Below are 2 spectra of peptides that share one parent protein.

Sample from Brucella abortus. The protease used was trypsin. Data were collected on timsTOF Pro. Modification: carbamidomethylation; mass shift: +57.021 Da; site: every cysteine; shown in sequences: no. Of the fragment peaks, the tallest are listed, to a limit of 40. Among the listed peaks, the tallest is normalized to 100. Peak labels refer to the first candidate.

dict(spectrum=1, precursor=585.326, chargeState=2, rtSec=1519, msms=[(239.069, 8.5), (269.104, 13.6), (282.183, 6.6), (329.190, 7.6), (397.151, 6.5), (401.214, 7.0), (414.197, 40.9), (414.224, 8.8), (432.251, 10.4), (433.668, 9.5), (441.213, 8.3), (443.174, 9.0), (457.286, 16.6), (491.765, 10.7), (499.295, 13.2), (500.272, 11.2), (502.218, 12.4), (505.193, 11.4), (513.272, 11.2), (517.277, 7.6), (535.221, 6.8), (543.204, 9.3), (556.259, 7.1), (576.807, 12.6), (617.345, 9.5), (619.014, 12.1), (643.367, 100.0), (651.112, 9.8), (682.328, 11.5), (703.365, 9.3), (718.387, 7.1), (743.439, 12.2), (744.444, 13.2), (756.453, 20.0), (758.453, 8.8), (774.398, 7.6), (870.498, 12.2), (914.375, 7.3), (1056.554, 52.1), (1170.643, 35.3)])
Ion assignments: b4 = 414.197; y4 = 457.286; y8-NH3(2+) = 491.765; y8(2+) = 500.272; prec-NH3(2+) = 576.807; y5 = 643.367; y6 = 756.453; y7 = 870.498; y9 = 1056.554
Match: LGENIWGRPK
Conf.: firm

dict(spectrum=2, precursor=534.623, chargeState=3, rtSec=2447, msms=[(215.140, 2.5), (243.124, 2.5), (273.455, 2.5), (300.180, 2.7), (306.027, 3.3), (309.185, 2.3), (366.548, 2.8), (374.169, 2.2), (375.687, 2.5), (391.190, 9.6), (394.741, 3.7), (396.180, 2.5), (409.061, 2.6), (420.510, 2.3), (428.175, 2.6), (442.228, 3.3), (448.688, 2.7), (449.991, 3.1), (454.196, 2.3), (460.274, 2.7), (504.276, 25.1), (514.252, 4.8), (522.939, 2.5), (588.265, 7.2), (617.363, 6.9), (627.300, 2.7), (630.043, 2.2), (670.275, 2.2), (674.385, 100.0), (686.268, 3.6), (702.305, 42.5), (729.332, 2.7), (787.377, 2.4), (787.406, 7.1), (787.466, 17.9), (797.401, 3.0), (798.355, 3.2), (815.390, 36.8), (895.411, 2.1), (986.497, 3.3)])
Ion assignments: y5-H2O(2+) = 300.180; y5(2+) = 309.185; y3-NH3 = 374.169; y3 = 391.190; y4 = 504.276; b6 = 588.265; y5 = 617.363; y6 = 674.385; b7 = 702.305; y7 = 787.466; b8-NH3 = 798.355; b8 = 815.390
Match: KGDTGENLIGLLESR
Conf.: firm

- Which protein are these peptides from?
  Small ribosomal subunit protein uS4 (rpsD, Q57DS5).

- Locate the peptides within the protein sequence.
  LGENIWGRPK (15-24), KGDTGENLIGLLESR (81-95).

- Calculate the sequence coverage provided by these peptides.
  Coverage = 25/205 residues = 12%.